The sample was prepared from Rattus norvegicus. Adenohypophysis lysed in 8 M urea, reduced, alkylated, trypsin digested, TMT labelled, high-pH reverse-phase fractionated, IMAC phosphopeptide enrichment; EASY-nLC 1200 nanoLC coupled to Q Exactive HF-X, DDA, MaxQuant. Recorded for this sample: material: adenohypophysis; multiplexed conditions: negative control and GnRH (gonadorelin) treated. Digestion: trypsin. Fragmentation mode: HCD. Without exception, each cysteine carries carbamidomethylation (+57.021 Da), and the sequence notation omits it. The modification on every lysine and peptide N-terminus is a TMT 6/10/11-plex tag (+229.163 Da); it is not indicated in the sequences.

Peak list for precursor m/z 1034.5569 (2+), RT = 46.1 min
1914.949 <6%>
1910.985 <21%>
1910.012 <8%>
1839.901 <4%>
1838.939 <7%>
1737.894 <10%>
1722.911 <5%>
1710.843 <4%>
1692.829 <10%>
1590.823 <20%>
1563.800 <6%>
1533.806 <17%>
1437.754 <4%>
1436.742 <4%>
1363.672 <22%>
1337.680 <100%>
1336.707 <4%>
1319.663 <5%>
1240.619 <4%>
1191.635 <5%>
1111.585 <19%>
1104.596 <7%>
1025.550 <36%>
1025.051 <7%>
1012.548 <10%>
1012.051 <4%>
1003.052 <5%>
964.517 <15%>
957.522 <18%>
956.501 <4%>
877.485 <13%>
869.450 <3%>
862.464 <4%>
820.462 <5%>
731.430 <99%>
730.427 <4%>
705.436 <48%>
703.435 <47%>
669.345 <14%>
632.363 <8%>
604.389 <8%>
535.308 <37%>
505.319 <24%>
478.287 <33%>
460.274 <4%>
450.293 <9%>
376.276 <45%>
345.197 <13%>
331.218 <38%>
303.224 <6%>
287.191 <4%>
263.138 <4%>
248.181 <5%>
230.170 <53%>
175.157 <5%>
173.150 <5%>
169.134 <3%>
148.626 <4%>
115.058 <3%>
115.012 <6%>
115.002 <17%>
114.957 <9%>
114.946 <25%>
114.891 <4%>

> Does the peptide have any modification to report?
No, there is none to report.

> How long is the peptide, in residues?
Peptide length = 15 residues.

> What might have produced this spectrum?
TFGPVPEFSGDTVEK, 0.99

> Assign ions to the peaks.
y1 376.276, y2 505.319, y3 604.389, y4 705.436, y5 820.462, y6 877.485, y7 964.517, y8 1111.585, y9 1240.619, y10 1337.680, y10++ 669.345, y11 1436.742, y12 1533.806, y13 1590.823, y14 1737.894, y14++ 869.450, b1 331.218, b2 478.287, b3 535.308, b4 632.363, b5 731.430, b7 957.522, b8 1104.596, b9 1191.635, b11 1363.672, b13 1563.800, b14 1692.829, y10-H2O 1319.663, b2-H2O 460.274, a1 303.224, a2 450.293, a5 703.435, precursor-H2O++ 1025.550, tag ion 230.170, y11 M+1 1437.754

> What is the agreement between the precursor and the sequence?
Error in ppm: +3.0 (calculated m/z 1034.5538).